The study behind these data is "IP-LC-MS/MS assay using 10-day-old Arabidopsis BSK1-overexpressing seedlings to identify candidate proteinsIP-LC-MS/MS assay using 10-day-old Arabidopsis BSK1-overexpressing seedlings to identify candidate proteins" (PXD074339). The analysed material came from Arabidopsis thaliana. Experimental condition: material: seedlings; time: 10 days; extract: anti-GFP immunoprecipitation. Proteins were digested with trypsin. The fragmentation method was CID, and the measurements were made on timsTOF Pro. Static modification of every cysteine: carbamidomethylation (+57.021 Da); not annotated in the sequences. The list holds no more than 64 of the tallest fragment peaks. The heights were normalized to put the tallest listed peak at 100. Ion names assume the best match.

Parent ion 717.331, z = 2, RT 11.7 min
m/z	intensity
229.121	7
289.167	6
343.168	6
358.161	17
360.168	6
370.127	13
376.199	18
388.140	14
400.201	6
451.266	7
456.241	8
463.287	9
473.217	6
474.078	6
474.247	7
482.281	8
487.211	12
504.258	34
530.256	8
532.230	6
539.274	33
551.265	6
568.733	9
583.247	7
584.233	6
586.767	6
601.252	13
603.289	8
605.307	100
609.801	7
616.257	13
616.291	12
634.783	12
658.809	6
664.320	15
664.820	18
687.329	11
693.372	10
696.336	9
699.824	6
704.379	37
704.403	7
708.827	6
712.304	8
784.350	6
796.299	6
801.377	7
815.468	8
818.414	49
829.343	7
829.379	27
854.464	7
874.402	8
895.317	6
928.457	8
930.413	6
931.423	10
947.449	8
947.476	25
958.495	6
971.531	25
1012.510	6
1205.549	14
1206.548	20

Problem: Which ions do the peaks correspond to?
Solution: b2 = 229.121, y2 = 289.167, int ENV = 343.168, b3 = 358.161, int EEE-H2O = 370.127, y3 = 376.199, int EEE = 388.140, b4 = 487.211, y4 = 504.258, y10(2+) = 603.289, y5 = 605.307, b5 = 616.257, y11-H2O(2+) = 658.809, y6 = 704.379, precursor-NH3(2+) = 708.827, y7-NH3 = 801.377, y7 = 818.414, b7 = 829.379, b8 = 930.413, y8 = 947.449, y10 = 1205.549, y10 M+1 = 1206.548

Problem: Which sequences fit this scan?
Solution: VEEEENVTQSNR (very strong, 99%)

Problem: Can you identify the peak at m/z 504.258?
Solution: For m/z 504.258, the assignment is y4: the last 4 residues (QSNR), charge 1+.

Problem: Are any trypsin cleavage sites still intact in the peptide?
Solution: No missed cleavages.

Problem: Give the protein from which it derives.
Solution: Protein PLASTID MOVEMENT IMPAIRED 1 (PMI1, Q9C8E6), residues 90 to 101; the same sequence is also encoded elsewhere (other genes: 2).

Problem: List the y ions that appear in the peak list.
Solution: y2, y3, y4, y5, y6, y7, y8 and y10.